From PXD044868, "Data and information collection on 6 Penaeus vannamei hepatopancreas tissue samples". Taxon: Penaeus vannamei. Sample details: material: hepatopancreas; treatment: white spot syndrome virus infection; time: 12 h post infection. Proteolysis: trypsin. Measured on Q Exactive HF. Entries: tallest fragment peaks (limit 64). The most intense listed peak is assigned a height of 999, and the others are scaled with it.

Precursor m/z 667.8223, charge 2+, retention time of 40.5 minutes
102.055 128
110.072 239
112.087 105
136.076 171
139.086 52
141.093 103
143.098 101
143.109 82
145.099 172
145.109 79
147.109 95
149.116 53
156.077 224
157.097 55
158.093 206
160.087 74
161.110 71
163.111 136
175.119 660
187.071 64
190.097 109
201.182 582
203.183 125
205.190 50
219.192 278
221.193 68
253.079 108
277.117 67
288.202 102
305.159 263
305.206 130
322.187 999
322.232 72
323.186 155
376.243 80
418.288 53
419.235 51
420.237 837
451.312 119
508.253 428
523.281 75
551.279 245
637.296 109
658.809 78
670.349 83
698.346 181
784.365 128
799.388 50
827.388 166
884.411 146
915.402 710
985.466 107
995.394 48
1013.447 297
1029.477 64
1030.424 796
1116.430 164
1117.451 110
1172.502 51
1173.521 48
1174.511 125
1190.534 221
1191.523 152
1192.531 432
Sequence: [+304.2054]-DMFEGEFR
How sure: 99%
Chemical formula: C52[13C]7H87N14[15N]O18S | Theoretical neutral mass: 1333.6279 Da | Error: +1.6 ppm | Share of listed intensity explained: 49% | Backbone bonds with an ion: 7 of 7 | Source protein: E1 ubiquitin-activating enzyme (C7M84_022108, A0A423U7J2) | Protein's organism: Penaeus vannamei | Observed mass: 1333.630 Da
Identified fragments:
| m/z | ion |
|---|---|
| 102.055 | imm. E |
| 112.087 | imm. R-NH3 |
| 158.093 | y1-NH3 |
| 175.119 | y1 |
| 187.071 | internal EG |
| 277.117 | internal FE |
| 305.159 | y2-NH3 |
| 322.187 | y2 |
| 420.237 | b1 |
| 508.253 | y4 |
| 523.281 | a2 |
| 551.279 | b2 |
| 637.296 | y5 |
| 658.809 | precursor-H2O++ |
| 670.349 | a3 |
| 698.346 | b3 |
| 784.365 | y6 |
| 827.388 | b4 |
| 884.411 | b5 |
| 915.402 | y7 |
| 1013.447 | b6 |